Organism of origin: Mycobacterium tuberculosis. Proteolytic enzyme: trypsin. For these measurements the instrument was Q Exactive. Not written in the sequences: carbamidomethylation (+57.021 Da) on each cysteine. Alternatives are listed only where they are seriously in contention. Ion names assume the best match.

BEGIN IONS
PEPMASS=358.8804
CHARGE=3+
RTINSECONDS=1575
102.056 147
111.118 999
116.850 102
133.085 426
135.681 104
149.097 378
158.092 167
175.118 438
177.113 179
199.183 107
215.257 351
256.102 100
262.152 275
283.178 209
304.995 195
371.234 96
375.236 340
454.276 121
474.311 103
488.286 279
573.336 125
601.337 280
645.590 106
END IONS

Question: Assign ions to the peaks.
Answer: {"102.056": "immonium E", "158.092": "y1-NH3", "175.118": "y1", "262.152": "y2", "371.234": "b3", "375.236": "y3", "454.276": "b4-H2O", "474.311": "y4", "573.336": "a5", "601.337": "b5"}

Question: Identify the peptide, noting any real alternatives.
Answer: TRLTEVLSR [99%]

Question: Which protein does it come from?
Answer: ATP synthase subunit b-delta (atpFH, P9WPV3), residues 392 to 400.

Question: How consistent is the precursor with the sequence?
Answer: We calculate m/z 358.8804, so the error is +0.1 ppm.

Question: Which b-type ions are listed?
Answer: b3 and b5.